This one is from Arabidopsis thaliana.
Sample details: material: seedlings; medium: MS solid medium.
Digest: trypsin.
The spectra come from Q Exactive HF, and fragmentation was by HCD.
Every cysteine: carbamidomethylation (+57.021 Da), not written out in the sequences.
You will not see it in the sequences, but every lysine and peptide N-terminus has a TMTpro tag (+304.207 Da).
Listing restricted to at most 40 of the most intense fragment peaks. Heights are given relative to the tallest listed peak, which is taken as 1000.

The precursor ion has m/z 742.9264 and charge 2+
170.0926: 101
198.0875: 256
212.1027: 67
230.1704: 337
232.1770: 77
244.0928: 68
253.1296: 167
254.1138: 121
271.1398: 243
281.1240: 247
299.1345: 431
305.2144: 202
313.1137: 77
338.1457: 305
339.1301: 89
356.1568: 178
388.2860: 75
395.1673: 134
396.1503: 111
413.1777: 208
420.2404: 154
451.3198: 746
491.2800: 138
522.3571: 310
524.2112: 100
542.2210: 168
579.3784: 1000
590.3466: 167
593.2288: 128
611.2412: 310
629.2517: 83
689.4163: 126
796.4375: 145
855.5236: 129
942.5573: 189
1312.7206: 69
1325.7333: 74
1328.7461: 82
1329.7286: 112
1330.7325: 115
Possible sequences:
#1 N[+0.9840]AVVSEEK (99%)
Chemical formula: C52[13C]14H111N11[15N]4O22; Error: +0.2 ppm; Intensity explained: 21%; Cleavages seen: 5 of 7; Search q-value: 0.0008; Measured neutral mass: 1483.838 Da; Order taken from the database: S5-E7
What each peak is: intact tag = 305.21 | b1 = 420.24 | y1 = 451.32 | b2 = 491.28 | b3 = 590.35 | b4 = 689.42 | y4 = 796.44